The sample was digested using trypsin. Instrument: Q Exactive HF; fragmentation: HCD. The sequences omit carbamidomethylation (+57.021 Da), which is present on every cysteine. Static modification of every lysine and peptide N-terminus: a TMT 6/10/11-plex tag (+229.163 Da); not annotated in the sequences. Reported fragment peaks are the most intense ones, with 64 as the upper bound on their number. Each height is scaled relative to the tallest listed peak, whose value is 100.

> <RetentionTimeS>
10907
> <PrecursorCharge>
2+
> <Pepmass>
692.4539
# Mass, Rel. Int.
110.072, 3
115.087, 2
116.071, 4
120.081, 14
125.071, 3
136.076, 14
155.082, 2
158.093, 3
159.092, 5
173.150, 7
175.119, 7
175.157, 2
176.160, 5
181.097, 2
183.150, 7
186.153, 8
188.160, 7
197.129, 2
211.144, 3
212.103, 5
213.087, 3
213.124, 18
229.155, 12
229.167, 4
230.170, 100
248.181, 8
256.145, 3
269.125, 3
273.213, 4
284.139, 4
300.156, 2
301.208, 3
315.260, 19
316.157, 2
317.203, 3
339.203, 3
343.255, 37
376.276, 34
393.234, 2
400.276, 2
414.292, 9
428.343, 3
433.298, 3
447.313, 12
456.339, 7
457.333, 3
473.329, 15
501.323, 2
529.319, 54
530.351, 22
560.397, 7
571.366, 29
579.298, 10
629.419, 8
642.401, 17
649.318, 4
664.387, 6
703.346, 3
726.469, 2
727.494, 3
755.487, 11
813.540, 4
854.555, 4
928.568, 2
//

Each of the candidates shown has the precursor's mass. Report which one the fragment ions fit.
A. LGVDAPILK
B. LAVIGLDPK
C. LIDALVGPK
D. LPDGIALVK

It is C, LIDALVGPK.

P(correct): 0.99
Labelled peaks: 230.170 whole tag, 300.156 int(IDA), 315.260 a1, 343.255 b1, 376.276 y1, 428.343 a2, 456.339 b2, 473.329 y2, 530.351 y3, 571.366 b3, 629.419 y4, 642.401 b4, 727.494 a5, 755.487 b5, 813.540 y6, 854.555 b6, 928.568 y7